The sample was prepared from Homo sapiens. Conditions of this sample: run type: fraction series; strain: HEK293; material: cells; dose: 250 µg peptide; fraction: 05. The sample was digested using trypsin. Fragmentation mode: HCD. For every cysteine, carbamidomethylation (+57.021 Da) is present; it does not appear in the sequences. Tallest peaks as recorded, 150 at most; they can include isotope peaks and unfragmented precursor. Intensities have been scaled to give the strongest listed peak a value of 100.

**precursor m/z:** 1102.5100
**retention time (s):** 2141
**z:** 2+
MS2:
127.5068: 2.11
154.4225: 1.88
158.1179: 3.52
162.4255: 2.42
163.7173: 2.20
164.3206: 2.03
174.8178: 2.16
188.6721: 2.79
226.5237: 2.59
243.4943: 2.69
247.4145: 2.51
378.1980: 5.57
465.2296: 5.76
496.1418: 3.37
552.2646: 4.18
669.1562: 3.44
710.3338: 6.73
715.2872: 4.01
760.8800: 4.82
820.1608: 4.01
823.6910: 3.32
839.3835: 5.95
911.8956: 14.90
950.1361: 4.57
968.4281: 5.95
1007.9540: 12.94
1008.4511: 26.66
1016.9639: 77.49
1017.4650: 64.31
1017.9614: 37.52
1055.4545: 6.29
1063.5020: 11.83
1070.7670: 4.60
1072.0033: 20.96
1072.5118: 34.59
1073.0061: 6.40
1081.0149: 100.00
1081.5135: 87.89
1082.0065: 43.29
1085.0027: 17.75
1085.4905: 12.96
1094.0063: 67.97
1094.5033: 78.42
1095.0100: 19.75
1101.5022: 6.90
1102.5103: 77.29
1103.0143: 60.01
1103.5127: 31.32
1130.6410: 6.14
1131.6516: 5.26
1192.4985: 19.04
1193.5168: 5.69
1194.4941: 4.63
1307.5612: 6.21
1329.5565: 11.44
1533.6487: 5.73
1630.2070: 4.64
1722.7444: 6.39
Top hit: (+43.01)-KPLTTSGFHHSEEGTSSSGSK
P(correct): 0.99
Modified residues: carbamylation on the N-terminus; Molecular formula: C91H142N28O36; Monoisotopic mass: 2203.0142 Da; Mass error: -3.9 ppm; Bonds covered: 12 of 20; Source protein: Centrosomal protein of 170 kDa (CEP170, Q5SW79); Protein positions: 561-581; Residues the ladder does not order: P2-L3, T4-S6, G7-F8, G14-T15, S18-K21
Assigned peaks:
| m/z | ion |
|---|---|
| 378.1980 | y4 |
| 465.2296 | y5 |
| 552.2646 | y6 |
| 710.3338 | y8 |
| 839.3835 | y9 |
| 968.4281 | y10 |
| 1055.4545 | y11 |
| 1192.4985 | y12 |
| 1329.5565 | y13 |
| 1533.6487 | y15 |
| 911.8956 | y18++ |
| 1016.9639 | y20++ |
| 1007.9540 | y20-H2O++ |
| 1008.4511 | y20-NH3++ |
| 1722.7444 | b16-NH3 |
| 1094.0063 | prec-NH3++ |
| 1102.5103 | prec++ |
| 1017.4650 | y20++ isotope |
| 1017.9614 | y20++ 2nd isotope |
| 1094.5033 | prec-NH3++ isotope |
| 1095.0100 | prec-NH3++ 2nd isotope |
| 1103.0143 | prec++ isotope |
| 1103.5127 | prec++ 2nd isotope |